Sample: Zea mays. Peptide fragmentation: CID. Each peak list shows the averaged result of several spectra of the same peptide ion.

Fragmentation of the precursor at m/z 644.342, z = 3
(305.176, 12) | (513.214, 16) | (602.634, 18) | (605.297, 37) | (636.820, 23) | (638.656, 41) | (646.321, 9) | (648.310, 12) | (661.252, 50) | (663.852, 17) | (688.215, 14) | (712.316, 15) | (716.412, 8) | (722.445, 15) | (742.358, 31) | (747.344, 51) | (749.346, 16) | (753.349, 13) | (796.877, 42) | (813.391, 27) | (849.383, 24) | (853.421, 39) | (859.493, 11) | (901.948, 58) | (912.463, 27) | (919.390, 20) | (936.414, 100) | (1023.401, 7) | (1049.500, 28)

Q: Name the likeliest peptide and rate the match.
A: KPLVAVNHC(cam)VAHIEMGR (prob. 0.99)

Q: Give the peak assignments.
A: 605.297 y5, 638.656 precursor-NH3^3+, 663.852 b12^2+, 722.445 b7, 742.358 y6, 747.344 y13^2+, 796.877 y14^2+, 813.391 y7, 853.421 y15^2+, 859.493 b8, 901.948 y16^2+, 912.463 y8

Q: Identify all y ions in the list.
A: y5, y6, y7, y8, y13, y14, y15 and y16.